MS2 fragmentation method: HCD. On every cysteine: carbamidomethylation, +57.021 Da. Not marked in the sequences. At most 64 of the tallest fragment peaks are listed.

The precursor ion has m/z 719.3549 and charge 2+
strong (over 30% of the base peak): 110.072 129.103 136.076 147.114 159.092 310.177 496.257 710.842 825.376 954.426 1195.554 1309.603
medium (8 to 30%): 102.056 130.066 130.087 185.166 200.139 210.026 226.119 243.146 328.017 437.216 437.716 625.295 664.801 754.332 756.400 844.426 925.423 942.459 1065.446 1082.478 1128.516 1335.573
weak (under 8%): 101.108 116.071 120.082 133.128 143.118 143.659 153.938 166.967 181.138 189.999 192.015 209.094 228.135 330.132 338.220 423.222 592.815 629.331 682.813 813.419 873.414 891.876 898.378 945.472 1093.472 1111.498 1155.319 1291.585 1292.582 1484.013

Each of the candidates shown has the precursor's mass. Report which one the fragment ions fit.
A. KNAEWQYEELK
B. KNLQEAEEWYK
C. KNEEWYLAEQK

B, sequence KNLQEAEEWYK. The number of matched b and y ions is 5 for A, 15 for B and 5 for C.

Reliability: very high
Matched peaks: 101.108 -> a1, 102.056 -> Imm-E, 129.103 -> y1-H2O, 130.087 -> y1-NH3, 136.076 -> Imm-Y, 147.114 -> y1, 159.092 -> Imm-W, 200.139 -> int NL-CO, 226.119 -> b2-NH3, 228.135 -> int NL, 243.146 -> b2, 310.177 -> y2, 330.132 -> int EAE, 338.220 -> b3-H2O, 496.257 -> y3, 625.295 -> y4, 710.842 -> precursor-NH3^2+, 754.332 -> y5, 813.419 -> b7, 825.376 -> y6, 925.423 -> b8-NH3, 942.459 -> b8, 954.426 -> y7, 1065.446 -> y8-NH3, 1082.478 -> y8, 1111.498 -> b9-NH3, 1128.516 -> b9, 1195.554 -> y9, 1291.585 -> b10, 1292.582 -> y10-NH3, 1309.603 -> y10